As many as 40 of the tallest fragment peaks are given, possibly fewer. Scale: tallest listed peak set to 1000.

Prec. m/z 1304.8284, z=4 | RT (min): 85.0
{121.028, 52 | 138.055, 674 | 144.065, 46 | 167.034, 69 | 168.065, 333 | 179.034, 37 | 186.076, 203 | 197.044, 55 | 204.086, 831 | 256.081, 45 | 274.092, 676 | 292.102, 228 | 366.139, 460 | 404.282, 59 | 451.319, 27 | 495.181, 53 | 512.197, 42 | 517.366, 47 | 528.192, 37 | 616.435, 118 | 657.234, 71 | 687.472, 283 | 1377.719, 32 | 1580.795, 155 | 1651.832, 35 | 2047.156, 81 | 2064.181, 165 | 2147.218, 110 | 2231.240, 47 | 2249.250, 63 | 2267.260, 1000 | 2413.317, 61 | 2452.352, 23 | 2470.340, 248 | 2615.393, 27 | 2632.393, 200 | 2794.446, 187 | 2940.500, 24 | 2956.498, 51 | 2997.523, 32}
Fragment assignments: 451.319 (y1) | 1377.719 (y10) | 404.282 (b1) | 517.366 (b2) | 616.435 (b3) | 687.472 (b4) | 138.055 (HexNAc fragment oxonium) | 144.065 (HexNAc fragment oxonium) | 168.065 (HexNAc-2H2O oxonium) | 186.076 (HexNAc-H2O oxonium) | 204.086 (HexNAc oxonium) | 274.092 (NeuAc-H2O oxonium) | 292.102 (NeuAc oxonium) | 366.139 (HexHexNAc oxonium) | 528.192 (Hex2HexNAc oxonium) | 657.234 (HexHexNAcNeuAc oxonium) | 2064.181 (Y0) | 2267.260 (Y1) | 2470.340 (Y2) | 2632.393 (Y3) | 2794.446 (Y4) | 2956.498 (Y5)
Proposed sequence: [+304.2071]-VLVAPPSEEANTTK[+304.2071] carrying about 3152 Da of N-glycan of unsettled composition
Confidence in the match: high, 90%
Competing matches: n/a
Neutral mass: 5215.284 Da

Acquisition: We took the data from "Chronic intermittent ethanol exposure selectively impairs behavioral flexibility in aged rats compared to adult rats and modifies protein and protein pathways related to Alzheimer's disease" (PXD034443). The material is from Rattus norvegicus. Conditions of this sample: material: hippocampus; time: young adult (8 weeks old at start); tmt mix: ethanol gavage and water gavage rats; fraction: 20. Protease used: trypsin. Instrument for these spectra: Q Exactive HF.